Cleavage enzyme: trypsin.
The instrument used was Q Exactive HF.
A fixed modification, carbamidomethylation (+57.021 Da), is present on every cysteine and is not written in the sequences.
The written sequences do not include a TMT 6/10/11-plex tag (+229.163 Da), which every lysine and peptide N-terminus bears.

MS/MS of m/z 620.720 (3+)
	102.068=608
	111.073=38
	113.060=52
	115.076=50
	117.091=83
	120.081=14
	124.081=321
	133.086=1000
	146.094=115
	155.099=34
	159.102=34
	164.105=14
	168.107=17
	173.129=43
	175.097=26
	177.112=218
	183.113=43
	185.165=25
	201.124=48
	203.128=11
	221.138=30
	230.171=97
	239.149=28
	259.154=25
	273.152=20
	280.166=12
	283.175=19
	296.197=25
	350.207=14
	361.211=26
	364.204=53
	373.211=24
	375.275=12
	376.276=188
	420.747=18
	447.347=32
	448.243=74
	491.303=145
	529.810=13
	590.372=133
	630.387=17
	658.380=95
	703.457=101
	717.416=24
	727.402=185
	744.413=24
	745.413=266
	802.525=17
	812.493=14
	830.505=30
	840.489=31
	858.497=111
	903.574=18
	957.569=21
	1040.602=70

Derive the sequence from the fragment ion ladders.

Neutral mass 1859.138 Da (precursor m/z 620.720, 3+).

y ions: C-terminus first, starting mass water plus a proton (19.018):
y1 376.276: +357.258 = K(+229.16)
y2 491.303: +115.027 = D
y3 590.372: +99.069 = V
y4 703.457: +113.085 = L/I
y5 802.525: +99.068 = V
y6 903.574: +101.049 = T
Difference between MH+ and the last y ion: 956.57 = a gap, left open

Reading the b ions from the N-terminus, with a proton (1.007) as the start:
b1 361.211: +360.204 = M with the terminal +229.16
b2 448.243: +87.032 = S
b4 658.380: +210.137 = a gap that fits L/I + P (order open)
b5 745.413: +87.033 = S
b6 858.497: +113.084 = L/I
b7 957.569: +99.072 = V

Result: MS[210.137 Da]SLVTVLVDK, incomplete where a mass is shown. Mass does not tell L from I, so L stands for either.

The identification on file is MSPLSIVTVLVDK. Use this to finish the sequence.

The gap of 210.137 is PL, calculated 210.137.
Peptide mass: 1859.121 Da (calculated).

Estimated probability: 99%
Annotation: 745.41: b5; 376.28: y1; 727.40: b5-H2O; 491.30: y2; 590.37: y3; 858.50: b6; 703.46: y4; 230.17: tag ion; 658.38: b4; 448.24: b2; 1040.60: b8-H2O; 840.49: b6-H2O; 830.51: a6; 361.21: b1; 717.42: a5; 957.57: b7; 903.57: y6; 630.39: a4; 802.53: y5